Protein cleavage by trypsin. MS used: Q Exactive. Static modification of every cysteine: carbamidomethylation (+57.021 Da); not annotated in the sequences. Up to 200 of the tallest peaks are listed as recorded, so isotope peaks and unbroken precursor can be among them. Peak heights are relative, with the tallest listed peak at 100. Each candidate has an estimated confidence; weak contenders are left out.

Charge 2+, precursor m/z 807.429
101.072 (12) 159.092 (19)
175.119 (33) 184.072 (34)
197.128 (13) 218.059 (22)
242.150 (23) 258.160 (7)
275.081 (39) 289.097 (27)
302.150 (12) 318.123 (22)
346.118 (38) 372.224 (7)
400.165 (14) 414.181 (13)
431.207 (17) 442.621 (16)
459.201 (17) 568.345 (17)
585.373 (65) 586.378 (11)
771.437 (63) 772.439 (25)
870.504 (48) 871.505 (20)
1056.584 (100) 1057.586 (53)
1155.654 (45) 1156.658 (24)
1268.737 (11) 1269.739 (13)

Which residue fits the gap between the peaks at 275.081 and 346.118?
Delta = 71.037; match: alanine (A) (residue mass 71.037).

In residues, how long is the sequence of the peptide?
It contains 15 residues.

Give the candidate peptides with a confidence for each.
1. GCGALVWVGEPVTLR (very high, 99%)

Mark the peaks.
imm W (159.09); y1 (175.12); int. PV (197.13); b2 (218.06); int. GAL (242.15); b3 (275.08); int. CGA (289.10); a4 (318.12); b4 (346.12); y3-NH3 (372.22); a5 (431.21); b5 (459.20); y5-NH3 (568.35); y5 (585.37); y5 isotope (586.38); y7 (771.44); y7 isotope (772.44); y8 (870.50); y8 isotope (871.51); y9 (1056.58); y9 isotope (1057.59); y10 (1155.65); y10 isotope (1156.66); y11 (1268.74); y11 isotope (1269.74)

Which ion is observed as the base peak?
m/z 1056.584 represents y9, namely the last 9 residues (WVGEPVTLR), charge 1+.

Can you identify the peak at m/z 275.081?
m/z 275.081 is labelled b3, which refers to the first 3 residues (GCG), charge 1+.